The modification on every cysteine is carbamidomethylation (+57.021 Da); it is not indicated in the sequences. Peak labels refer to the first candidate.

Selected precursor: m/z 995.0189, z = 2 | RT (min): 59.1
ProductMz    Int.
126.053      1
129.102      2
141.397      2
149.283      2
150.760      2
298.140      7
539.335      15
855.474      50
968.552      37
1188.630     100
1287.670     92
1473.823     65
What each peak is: 539.335 (y5+), 855.474 (y8+ +TQS), 968.552 (y9+ +L), 1188.630 (y11+ +GY), 1473.823 (y14+ +SVV)
Likeliest peptide: EVGETSVVGYLTQSPPAVR (confidence 0.90)
Mods: none | Calculated monoisotopic mass: 1988.0215 Da | Matched intensity: 71% | Organism: Chlamydomonas reinhardtii | Order taken from the database: E1-T5, S6-V8, G9-Y10, T12-S14, P15-R19

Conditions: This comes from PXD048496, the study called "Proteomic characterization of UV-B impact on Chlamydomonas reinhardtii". The sample comes from Chlamydomonas reinhardtii. The study examines how UV-B exposure changes the proteome of the green alga Chlamydomonas reinhardtii, with attention to photoprotection and light-harvesting complex proteins. Cells were exposed to UV-B or kept under a UV-B-blocking filter, both under dim white light, for 16 h, in three biological replicates each. Experimental condition: material: cells, membrane-enriched pellet; treatment: UV-B; time: 16 h; medium: High Salt Medium. The protease used was trypsin. The mass spectrometer was Q Exactive HF.